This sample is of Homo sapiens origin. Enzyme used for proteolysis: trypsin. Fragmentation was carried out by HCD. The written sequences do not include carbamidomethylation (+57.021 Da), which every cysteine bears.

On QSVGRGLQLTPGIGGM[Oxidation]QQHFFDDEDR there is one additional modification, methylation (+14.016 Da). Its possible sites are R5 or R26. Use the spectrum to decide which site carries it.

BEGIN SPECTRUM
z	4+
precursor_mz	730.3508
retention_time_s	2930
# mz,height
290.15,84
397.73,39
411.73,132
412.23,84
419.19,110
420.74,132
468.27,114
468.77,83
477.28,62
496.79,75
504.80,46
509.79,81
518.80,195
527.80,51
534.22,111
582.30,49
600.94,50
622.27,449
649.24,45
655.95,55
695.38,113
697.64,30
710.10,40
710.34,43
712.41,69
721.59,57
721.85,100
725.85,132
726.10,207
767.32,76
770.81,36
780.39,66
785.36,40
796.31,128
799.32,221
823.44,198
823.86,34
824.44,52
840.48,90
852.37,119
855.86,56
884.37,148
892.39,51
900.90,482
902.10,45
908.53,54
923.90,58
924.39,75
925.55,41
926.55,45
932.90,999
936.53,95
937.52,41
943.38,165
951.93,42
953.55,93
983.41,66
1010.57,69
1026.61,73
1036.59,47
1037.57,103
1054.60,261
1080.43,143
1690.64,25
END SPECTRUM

The site is R5, that is, QSVGR[Methyl]GLQLTPGIGGM[Oxidation]QQHFFDDEDR. Ion evidence (y16+++ at 622.27, y16++ at 932.90 and b10 at 1054.60) fits R5, not R26.

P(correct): 99%
Fragment ions: 290.15 = y2; 411.73 = b8-H2O++; 412.23 = b8-NH3++; 419.19 = y3; 420.74 = b8++; 468.27 = b9-H2O++; 468.77 = b9-NH3++; 477.28 = b9++; 518.80 = b10-H2O++; 527.80 = b10++; 534.22 = y4; 582.30 = b6-NH3; 622.27 = y16+++; 649.24 = y5; 655.95 = y17+++; 695.38 = b7-NH3; 712.41 = b7; 725.85 = prec-H2O++++; 726.10 = prec-NH3++++; 770.81 = y12++; 796.31 = y6; 799.32 = y13++; 823.44 = b8-NH3; 823.86 = y14-CH4SO++; 840.48 = b8; 852.37 = y15-CH4SO++; 855.86 = y14++; 884.37 = y15++; 900.90 = y16-CH4SO++; 923.90 = y16-H2O++; 924.39 = y16-NH3++; 925.55 = a9; 932.90 = y16++; 936.53 = b9-NH3; 943.38 = y7; 953.55 = b9; 983.41 = y17++; 1026.61 = a10; 1036.59 = b10-H2O; 1037.57 = b10-NH3; 1054.60 = b10; 1080.43 = y8